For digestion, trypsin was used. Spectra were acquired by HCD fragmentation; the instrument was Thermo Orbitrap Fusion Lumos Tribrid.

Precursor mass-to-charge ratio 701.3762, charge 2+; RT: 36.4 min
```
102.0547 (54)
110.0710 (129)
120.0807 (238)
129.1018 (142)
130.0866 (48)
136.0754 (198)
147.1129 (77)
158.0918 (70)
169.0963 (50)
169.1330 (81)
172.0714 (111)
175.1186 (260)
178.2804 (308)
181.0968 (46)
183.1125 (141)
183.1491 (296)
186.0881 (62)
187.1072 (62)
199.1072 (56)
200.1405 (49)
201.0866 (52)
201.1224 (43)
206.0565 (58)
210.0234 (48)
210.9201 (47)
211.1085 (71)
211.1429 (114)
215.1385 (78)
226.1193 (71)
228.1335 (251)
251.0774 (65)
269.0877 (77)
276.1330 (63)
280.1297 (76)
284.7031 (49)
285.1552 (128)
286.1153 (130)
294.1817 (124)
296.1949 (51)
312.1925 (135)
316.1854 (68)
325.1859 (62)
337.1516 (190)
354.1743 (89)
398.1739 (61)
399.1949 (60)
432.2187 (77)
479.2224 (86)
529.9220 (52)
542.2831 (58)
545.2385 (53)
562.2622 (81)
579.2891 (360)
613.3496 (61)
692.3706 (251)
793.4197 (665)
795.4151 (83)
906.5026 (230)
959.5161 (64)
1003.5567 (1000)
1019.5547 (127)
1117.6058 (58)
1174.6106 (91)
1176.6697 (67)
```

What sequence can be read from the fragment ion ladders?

The neutral mass is 1400.738 Da for the 2+ precursor at m/z 701.3762.

In the y series, reading runs from the C-terminus and begins at water plus a proton (19.018):
y1 175.1186: +156.1008 = R
y3 432.2187: +257.1001 = perhaps A + W, or C(+57.02) + P, or E + Q (order unknown)
y4 579.2891: +147.0704 = F
y5 692.3706: +113.0815 = L/I
y6 793.4197: +101.0491 = T
y7 906.5026: +113.0829 = L/I
y8 1003.5567: +97.0541 = P
y9 1117.6058: +114.0491 = N
y10 1174.6106: +57.0048 = G
MH+ exceeds the last y ion by 227.13, corresponding to perhaps A + R, or L/I + N, or Q + V (order unknown)

b ladder, starting at 1.007 for a proton, read from the N-terminus:
b2 228.1335: +227.1262 = perhaps A + R, or L/I + N, or Q + V (order unknown)
b3 285.1552: +57.0217 = G
b4 399.1949: +114.0397 = N

Partial sequence: <gap 227.1262>GNPLTLF<gap 257.1001>R. L stands for leucine or isoleucine, which have the same mass.

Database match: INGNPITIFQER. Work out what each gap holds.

The gap of 227.1262 is IN, calculated 227.127.
The gap of 257.1001 is QE, calculated 257.101.
Total: 1400.741 Da calculated, 1400.738 Da from the precursor.

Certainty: near certain
Matched peaks: 102.0547 imm(E), 120.0807 imm(F), 158.0918 y1-NH3, 172.0714 int NG, 175.1186 y1, 183.1491 int PI-CO, 200.1405 a2, 211.1085 b2-NH3, 211.1429 int PI, 215.1385 int IT, 228.1335 b2, 276.1330 int FQ, 285.1552 b3, 286.1153 int NGN, 294.1817 int PIT-H2O, 312.1925 int PIT, 325.1859 int NPI, 399.1949 b4, 432.2187 y3, 479.2224 b5-NH3, 562.2622 y4-NH3, 579.2891 y4, 692.3706 y5, 793.4197 y6, 906.5026 y7, 1003.5567 y8, 1117.6058 y9, 1174.6106 y10